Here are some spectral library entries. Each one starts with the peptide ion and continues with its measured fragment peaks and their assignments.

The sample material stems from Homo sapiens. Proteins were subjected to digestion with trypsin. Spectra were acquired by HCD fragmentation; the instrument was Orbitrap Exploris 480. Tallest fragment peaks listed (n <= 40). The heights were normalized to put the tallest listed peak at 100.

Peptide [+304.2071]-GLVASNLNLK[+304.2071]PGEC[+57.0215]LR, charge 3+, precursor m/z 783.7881
  1775.969 ... 10% [y13]
  1704.943 ... 6% [y12]
  1390.775 ... 13% [y9]
  1276.733 ... 7% [y8]
  1186.713 ... 8% [b9]
  1163.653 ... 17% [y7]
  1095.112 ... 40%
  1094.613 ... 16%
  1089.107 ... 11%
  1086.603 ... 13%
  1073.624 ... 10% [b8]
  1060.595 ... 6%
  959.581 ... 9% [b7]
  888.491 ... 6% [y13++]
  846.498 ... 19% [b6]
  810.009 ... 19% [b10++]
  796.513 ... 7%
  796.010 ... 6%
  778.113 ... 11% [p-NH3+++]
  732.456 ... 12% [b5]
  731.349 ... 100% [y6]
  714.323 ... 13% [y6-NH3]
  695.909 ... 8%
  645.425 ... 20% [b4]
  574.387 ... 29% [b3]
  546.393 ... 6% [a3]
  475.319 ... 24% [b2]
  451.319 ... 15%
  448.232 ... 10% [y3]
  447.324 ... 6% [a2]
  388.287 ... 10%
  362.235 ... 13% [b1]
  323.225 ... 17%
  319.074 ... 12%
  305.214 ... 26% [cleaved tag]
  233.180 ... 11%
  230.170 ... 26%
  175.119 ... 26% [y1]
  120.080 ... 7%
  110.071 ... 9%
Probability correct: 99%

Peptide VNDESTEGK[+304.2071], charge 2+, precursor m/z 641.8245
  1125.525 ... 5%
  1069.534 ... 8% [y7]
  954.503 ... 7% [y6]
  825.461 ... 44% [y5]
  789.440 ... 11%
  738.431 ... 36% [y4]
  667.392 ... 9%
  637.383 ... 55% [y3]
  619.372 ... 10% [y3-H2O]
  571.315 ... 7%
  552.367 ... 6%
  508.340 ... 100% [y2]
  494.151 ... 6%
  451.319 ... 22% [y1]
  423.151 ... 5%
  413.165 ... 6%
  388.287 ... 7%
  359.119 ... 16% [int NDE]
  342.093 ... 5%
  332.108 ... 5% [int DES]
  329.145 ... 30% [b3]
  323.224 ... 42%
  320.225 ... 19%
  314.098 ... 7% [int DES-H2O]
  312.118 ... 10% [b3-NH3]
  305.214 ... 12% [cleaved tag]
  300.119 ... 6%
  245.076 ... 15% [int DE]
  230.170 ... 9%
  230.077 ... 24% [int ND]
  229.093 ... 7%
  217.082 ... 8% [int ES]
  214.118 ... 13% [b2]
  212.066 ... 6%
  202.082 ... 5% [int ND-CO]
  197.092 ... 9% [b2-NH3]
  184.071 ... 6%
  175.119 ... 17%
  171.076 ... 5%
  169.097 ... 7%
Probability correct: 99%